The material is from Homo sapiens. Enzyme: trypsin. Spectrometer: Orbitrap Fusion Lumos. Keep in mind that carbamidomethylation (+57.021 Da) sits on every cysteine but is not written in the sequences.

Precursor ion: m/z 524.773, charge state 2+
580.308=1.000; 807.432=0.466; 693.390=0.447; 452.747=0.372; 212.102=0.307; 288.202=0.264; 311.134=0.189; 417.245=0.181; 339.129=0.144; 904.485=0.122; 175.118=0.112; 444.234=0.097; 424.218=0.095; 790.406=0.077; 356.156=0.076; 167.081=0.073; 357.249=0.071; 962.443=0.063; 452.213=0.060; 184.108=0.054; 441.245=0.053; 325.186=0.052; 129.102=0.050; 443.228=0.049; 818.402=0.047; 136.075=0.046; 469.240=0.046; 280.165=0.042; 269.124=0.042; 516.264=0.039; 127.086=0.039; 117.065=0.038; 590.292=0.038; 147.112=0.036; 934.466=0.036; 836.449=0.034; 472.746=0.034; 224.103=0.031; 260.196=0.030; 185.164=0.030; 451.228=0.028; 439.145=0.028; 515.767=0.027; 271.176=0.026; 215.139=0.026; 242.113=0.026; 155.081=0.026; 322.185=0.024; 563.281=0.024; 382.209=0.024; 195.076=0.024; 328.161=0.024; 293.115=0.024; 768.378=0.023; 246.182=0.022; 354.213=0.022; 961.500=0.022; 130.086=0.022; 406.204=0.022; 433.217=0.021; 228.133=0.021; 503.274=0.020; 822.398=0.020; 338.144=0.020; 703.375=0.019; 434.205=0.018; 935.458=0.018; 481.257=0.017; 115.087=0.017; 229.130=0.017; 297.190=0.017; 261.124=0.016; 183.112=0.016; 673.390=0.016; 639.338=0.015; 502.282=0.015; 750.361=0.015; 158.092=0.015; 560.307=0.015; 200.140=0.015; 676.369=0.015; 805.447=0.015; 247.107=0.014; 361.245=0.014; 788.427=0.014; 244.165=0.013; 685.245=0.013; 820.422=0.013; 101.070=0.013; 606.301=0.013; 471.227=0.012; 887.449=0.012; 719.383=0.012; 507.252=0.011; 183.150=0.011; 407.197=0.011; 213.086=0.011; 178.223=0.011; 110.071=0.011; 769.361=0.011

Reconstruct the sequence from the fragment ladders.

A neutral mass of 1047.531 Da follows from the precursor at m/z 524.773 with charge 2+.

y ions read from the C-terminal end; the starting point is water plus a proton (19.018):
y1 175.118: +156.100 = R
y2 288.202: +113.084 = L/I
y3 417.245: +129.043 = E
y4 580.308: +163.063 = Y
y5 693.390: +113.082 = L/I
y6 807.432: +114.042 = N
y7 904.485: +97.053 = P
y8 961.500: +57.015 = G
From: last y ion; to: whole peptide (MH+); difference: 87.04 = S

b ions, from the N-terminus, starting at a proton (1.007):
b(n) 242.113: +241.106 = an unassigned stretch
b(n) 356.156: +114.043 = N
b(n) 469.240: +113.084 = L/I

Spectrum assigned to SGPNIYELR (calc. 1047.535 Da). The steps do not tell L from I, so the letters chosen there are not shown by the ladders.

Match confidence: 0.99
What each peak is:
- a(2), 117.065
- internal-GP-28, 127.086
- imm Y, 136.075
- internal-GP, 155.081
- y(1)-17, 158.092
- y(1), 175.118
- internal-PN-28, 184.108
- internal-NI-28, 200.140
- internal-PN, 212.102
- b(3)-18, 224.103
- internal-NI, 228.133
- b(3), 242.113
- internal-GPN, 269.124
- y(2)-17, 271.176
- y(2), 288.202
- internal-PNI, 325.186
- a(4), 328.161
- b(4)-18, 338.144
- b(4)-17, 339.129
- b(4), 356.156
- internal-GPNI, 382.209
- y(3), 417.245
- a(5), 441.245
- y(7)-17(2+), 444.234
- b(5)-18, 451.228
- b(5)-17, 452.213
- y(7)(2+), 452.747
- b(5), 469.240
- y(8)-17(2+), 472.746
- y(8)(2+), 481.257
- precursor-18(2+), 515.767
- precursor-17(2+), 516.264
- y(4)-17, 563.281
- y(4), 580.308
- y(5)-17, 676.369
- y(5), 693.390
- y(6)-17, 790.406
- y(6), 807.432
- y(7), 904.485
- y(8), 961.500